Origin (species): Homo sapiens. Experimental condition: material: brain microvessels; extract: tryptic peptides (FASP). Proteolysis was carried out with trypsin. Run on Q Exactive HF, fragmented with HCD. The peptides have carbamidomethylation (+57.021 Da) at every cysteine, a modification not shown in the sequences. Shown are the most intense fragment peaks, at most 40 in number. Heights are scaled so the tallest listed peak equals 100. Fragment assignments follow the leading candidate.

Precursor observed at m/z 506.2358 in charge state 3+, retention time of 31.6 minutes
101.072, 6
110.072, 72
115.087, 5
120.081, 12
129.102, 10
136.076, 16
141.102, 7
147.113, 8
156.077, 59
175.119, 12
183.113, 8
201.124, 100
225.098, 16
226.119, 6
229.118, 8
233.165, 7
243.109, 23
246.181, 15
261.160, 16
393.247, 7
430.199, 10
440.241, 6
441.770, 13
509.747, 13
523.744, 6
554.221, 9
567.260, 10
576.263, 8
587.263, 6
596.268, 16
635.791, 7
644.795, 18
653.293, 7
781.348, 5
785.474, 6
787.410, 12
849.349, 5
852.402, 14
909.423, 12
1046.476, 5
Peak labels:
| m/z | ion |
|---|---|
| 201.124 | a2+ |
| 110.072 | imm H |
| 156.077 | y1+ |
| 243.109 | y2+ |
| 644.795 | y11++ |
| 596.268 | y10++ |
| 225.098 | y2-H2O+ |
| 430.199 | y11+++ |
| 229.118 | b2+ |
| 635.791 | y11-H2O++ |
| 440.241 | internal PWR |
| 587.263 | y10-H2O++ |
| 849.349 | y8+ |
Peptide call: DLPWRPAEDGHSH (0.85)
Modifications: none
Theoretical neutral mass: 1515.6855 Da
Error: +0.1 ppm
Matched intensity: 57%
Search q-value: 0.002
From protein: Laminin subunit beta-2 (LAMB2, P55268)
Species: Homo sapiens
Specificity: one end was not made by the enzyme
Order not shown by the fragments: D1-L2, W4-R5, P6-H11